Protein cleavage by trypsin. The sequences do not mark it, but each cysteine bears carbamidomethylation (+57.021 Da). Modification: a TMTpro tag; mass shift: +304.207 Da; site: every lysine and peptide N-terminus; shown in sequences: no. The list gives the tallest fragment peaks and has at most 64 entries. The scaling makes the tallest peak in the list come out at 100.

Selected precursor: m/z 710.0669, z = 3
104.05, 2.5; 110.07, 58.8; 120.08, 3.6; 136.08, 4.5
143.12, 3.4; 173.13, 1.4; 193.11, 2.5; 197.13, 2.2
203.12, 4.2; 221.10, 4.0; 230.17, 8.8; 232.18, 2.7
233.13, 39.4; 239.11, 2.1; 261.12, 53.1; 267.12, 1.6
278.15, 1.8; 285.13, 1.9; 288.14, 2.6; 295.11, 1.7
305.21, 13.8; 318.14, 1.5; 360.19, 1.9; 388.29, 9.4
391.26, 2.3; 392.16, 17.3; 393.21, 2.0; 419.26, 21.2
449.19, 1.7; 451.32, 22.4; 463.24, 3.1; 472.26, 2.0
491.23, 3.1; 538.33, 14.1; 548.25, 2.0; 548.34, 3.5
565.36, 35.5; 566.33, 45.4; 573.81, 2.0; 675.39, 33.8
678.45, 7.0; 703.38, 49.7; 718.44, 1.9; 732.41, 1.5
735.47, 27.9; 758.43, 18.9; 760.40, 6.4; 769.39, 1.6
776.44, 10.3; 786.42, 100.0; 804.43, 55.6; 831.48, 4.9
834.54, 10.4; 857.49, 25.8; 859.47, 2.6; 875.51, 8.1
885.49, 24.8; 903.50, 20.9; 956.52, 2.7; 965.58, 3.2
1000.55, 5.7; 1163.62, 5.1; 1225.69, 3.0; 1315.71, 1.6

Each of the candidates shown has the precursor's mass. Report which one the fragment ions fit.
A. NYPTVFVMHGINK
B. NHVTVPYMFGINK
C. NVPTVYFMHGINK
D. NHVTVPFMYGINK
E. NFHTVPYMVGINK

E fits best. Match counts for b and y ions: 5 for A, 5 for B, 5 for C, 5 for D and 14 for E.

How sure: confident, 99%
Fragment assignments: 104.05 is imm(M); 110.07 is imm(H); 120.08 is imm(F); 136.08 is imm(Y); 197.13 is internal-VP; 221.10 is internal-HT-H2O; 233.13 is internal-PY-CO; 239.11 is internal-HT; 261.12 is internal-PY; 267.12 is internal-YM-CO; 285.13 is internal-FH; 288.14 is internal-MVG; 295.11 is internal-YM; 305.21 is intact tag; 360.19 is internal-VPY; 391.26 is a1; 392.16 is internal-PYM; 419.26 is b1; 451.32 is y1; 491.23 is internal-VPYM; 538.33 is a2; 548.25 is internal-PYMVG; 548.34 is y2-NH3; 565.36 is y2; 566.33 is b2; 675.39 is a3; 678.45 is y3; 703.38 is b3; 718.44 is y4-NH3; 735.47 is y4; 776.44 is a4; 786.42 is b4-H2O; 804.43 is b4; 834.54 is y5; 875.51 is a5; 885.49 is b5-H2O; 903.50 is b5; 965.58 is y6; 1000.55 is b6; 1163.62 is b7; 1225.69 is y8